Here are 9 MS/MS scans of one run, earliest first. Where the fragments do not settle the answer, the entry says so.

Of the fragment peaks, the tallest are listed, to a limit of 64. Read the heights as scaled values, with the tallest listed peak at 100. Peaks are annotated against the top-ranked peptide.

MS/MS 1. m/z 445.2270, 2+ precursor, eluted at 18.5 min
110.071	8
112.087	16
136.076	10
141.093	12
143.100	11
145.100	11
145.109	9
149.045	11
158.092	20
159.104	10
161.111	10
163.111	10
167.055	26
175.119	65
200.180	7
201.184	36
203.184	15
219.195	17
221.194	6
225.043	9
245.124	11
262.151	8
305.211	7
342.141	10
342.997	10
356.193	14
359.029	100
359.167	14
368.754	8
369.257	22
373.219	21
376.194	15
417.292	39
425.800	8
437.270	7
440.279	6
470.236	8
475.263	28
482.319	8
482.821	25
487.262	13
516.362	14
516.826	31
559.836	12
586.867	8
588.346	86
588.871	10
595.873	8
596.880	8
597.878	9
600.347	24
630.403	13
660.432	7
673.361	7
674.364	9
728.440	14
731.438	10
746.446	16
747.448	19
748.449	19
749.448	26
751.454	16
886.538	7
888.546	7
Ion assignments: none made
Peptide matches: no peptide assigned

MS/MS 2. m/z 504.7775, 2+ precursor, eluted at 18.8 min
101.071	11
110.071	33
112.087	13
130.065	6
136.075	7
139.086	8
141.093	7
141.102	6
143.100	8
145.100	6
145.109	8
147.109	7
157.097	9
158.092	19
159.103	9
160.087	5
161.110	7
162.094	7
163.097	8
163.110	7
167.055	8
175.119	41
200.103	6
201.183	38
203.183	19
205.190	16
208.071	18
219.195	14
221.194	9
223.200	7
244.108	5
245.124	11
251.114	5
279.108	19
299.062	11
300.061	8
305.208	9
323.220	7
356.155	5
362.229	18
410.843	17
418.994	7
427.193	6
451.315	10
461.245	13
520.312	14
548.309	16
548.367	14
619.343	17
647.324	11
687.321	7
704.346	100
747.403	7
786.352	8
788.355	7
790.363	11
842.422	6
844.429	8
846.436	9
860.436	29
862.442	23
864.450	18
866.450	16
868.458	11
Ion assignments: none made
Peptide matches: unidentified

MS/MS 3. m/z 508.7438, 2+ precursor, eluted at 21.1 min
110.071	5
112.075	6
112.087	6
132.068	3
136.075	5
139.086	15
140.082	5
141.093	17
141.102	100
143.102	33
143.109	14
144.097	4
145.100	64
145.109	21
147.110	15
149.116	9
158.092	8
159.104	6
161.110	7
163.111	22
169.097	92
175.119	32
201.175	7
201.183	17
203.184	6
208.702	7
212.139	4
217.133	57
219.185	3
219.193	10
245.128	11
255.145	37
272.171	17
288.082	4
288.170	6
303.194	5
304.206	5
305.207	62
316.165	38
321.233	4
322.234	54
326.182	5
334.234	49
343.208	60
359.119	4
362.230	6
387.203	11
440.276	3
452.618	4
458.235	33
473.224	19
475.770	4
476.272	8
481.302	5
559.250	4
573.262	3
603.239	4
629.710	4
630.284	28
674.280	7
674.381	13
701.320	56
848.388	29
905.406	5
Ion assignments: 175.12 y1 | 272.17 y2 | 343.21 y3 | 603.24 b5 | 674.28 b6 | 158.09 y1-NH3 | 255.15 y2-NH3 | 326.18 y3-NH3 | 112.09 immonium R-NH3
Peptide matches:
1) [+42.0106]-MDNISAAPR, very low, 35%
2) another sequence or form, moderate, 65%

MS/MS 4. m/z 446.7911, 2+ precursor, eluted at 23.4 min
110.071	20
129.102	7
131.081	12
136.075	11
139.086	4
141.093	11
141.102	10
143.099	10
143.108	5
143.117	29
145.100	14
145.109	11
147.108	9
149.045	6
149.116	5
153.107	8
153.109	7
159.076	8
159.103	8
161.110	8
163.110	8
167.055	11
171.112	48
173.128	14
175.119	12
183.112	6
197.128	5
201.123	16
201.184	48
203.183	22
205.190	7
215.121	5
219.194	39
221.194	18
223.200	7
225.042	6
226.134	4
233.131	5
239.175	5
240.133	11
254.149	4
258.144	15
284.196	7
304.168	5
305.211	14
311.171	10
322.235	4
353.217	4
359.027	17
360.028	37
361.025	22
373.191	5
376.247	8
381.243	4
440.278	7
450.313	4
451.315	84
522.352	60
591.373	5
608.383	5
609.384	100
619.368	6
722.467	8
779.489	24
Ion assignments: none made
Peptide matches: no confident match

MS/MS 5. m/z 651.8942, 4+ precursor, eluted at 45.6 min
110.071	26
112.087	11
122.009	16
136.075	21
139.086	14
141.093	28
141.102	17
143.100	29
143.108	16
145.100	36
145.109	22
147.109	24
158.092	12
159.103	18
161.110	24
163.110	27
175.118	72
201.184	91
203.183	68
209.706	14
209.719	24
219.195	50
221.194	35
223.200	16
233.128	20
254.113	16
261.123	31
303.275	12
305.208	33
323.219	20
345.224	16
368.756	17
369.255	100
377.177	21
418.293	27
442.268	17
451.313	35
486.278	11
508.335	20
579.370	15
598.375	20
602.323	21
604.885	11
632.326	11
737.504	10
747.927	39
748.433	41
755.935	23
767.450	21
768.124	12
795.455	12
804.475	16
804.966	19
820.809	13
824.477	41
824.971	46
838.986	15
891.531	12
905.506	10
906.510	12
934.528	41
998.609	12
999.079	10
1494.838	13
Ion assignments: 175.12 y1 | 598.38 y7 2+ | 1494.84 y10 | 747.93 y10 2+ | 804.48 y11 2+ | 934.53 y13 2+ | 737.50 b1 | 369.26 b1 2+ | 158.09 y1-NH3 | 795.46 y11-H2O 2+ | 112.09 immonium R-NH3 | 136.08 immonium Y | 305.21 whole tag | 748.43 y10 2+ isotope
Peptide matches:
1) [+304.2054]-K[+304.2054]PYLPSDK[+304.2054]QFLVTR, low, 50%
2) another sequence or form, low, 50%

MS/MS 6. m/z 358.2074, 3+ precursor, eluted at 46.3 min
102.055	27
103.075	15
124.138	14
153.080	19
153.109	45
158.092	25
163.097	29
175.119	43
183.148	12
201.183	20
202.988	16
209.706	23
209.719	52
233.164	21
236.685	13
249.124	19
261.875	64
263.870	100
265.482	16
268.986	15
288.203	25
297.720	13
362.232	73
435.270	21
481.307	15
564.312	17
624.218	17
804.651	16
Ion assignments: none made
Peptide matches: unknown

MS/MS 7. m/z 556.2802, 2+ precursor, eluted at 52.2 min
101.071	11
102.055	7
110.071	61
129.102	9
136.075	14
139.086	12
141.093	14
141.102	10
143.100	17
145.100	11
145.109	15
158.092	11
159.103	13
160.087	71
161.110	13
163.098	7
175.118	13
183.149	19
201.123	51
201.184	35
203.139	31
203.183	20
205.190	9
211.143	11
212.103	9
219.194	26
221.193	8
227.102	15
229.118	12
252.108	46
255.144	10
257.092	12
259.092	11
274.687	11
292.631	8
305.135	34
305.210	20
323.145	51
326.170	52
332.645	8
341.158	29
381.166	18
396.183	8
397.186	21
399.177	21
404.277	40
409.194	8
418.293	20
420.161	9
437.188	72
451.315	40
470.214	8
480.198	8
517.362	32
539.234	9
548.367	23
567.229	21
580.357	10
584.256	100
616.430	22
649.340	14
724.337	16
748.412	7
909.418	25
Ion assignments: none made
Peptide matches: no reliable match

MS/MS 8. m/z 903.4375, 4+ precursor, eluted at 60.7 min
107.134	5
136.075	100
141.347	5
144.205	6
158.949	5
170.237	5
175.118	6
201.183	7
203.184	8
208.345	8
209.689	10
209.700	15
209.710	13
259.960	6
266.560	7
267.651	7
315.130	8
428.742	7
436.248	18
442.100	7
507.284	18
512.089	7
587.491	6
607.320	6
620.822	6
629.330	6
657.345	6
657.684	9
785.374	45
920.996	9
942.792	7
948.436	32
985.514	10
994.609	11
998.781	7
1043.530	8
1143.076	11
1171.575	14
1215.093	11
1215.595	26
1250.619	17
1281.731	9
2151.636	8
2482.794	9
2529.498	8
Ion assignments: 175.12 y1 | 921.00 y12 2+ | 985.51 y13 2+ | 657.35 y13 3+ | 1143.08 y16 2+ | 1171.58 y17 2+ | 1215.09 y18 2+ | 1250.62 y19 2+ | 942.79 y21 3+ | 436.25 b1 | 507.28 b2 | 785.37 b4 | 948.44 b5 | 136.08 immonium Y | 657.68 y13 3+ isotope | 1215.60 y18 2+ isotope
Peptide matches:
1) [+304.2054]-MAYDYYASGAEDEWTLK[+304.2054]ENREAFSR, high, 90%

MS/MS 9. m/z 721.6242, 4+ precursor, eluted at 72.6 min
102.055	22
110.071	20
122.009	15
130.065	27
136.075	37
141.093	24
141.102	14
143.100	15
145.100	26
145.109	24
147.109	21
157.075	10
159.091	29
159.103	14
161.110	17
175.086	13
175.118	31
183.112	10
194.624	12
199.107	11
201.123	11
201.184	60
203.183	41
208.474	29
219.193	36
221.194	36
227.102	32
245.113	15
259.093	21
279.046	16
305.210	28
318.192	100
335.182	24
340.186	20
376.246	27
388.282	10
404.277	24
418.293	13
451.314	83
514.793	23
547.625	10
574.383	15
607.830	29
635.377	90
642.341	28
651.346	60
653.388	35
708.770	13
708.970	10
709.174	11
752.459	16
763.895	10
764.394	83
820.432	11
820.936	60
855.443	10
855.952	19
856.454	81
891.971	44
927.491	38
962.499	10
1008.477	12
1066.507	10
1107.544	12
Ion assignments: none made
Peptide matches: unidentified

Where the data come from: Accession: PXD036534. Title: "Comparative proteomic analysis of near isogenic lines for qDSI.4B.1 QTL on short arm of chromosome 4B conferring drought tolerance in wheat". Biological source: Triticum aestivum. Flag leaf protein extracted in SDS buffer, chloroform/methanol precipitated, trypsin digested, reduced/alkylated (TCEP/MMTS), iTRAQ 8-plex labelled and pooled; high-pH C18 fractionation into 12 fractions; nanoLC C18 on Q Exactive HF, data-dependent MS/MS. The sample: strain: near-isogenic line pair qDSI.4B.1-8; material: flag leaf; time: 7 days after anthesis; fraction: 8. Enzymatic digestion was performed using trypsin. What were the spectra measured on? Q Exactive HF.